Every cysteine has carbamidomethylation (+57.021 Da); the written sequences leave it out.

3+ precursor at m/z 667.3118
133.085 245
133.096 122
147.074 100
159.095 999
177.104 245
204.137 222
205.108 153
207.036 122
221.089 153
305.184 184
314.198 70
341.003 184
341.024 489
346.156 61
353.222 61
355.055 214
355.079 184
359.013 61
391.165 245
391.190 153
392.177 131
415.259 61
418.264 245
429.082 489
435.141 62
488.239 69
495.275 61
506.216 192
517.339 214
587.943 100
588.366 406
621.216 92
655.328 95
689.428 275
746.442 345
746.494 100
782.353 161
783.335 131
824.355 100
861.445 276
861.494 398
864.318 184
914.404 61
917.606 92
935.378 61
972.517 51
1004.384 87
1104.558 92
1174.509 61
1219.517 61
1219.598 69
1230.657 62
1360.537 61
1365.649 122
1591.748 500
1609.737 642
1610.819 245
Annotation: Imm-W = 159.095; a2 = 177.104; y2 = 204.137; y3 = 305.184; b3 = 391.165; y4 = 418.264; b4 = 488.239; y10++ = 495.275; internal PFM(+15.99)N = 506.216; y5 = 517.339; y6 = 588.366; y7 = 689.428; y8 = 746.442; b6 = 782.353; y9 = 861.445; y10-NH3 = 972.517; y11 = 1104.558; y13 = 1365.649; y15-H2O = 1591.748; y15 = 1609.737
Matches:
  GFWPFM(+15.99)NDQDGTAVLTGK (prob. 0.99)
Elemental formula: C90H130N22O28S; Monoisotopic mass: 1998.9146 Da; Precursor error: -0.5 ppm; Cleavages seen: 14 of 17; Measured neutral mass: 1998.914 Da; Residues whose order the peaks leave open: G1-W3, G17-K18

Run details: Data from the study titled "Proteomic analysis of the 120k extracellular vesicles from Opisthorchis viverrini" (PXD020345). The analysed material came from Opisthorchis viverrini. Conditions of this sample: material: 120k extracellular vesicles from adult worm excretory/secretory products; medium: RPMI 1640 with 1% glucose; extract: intravesicular cargo proteins (sonication release); fraction: gel slice 2. Enzyme used for proteolysis: trypsin. The mass spectrometer was TripleTOF 6600.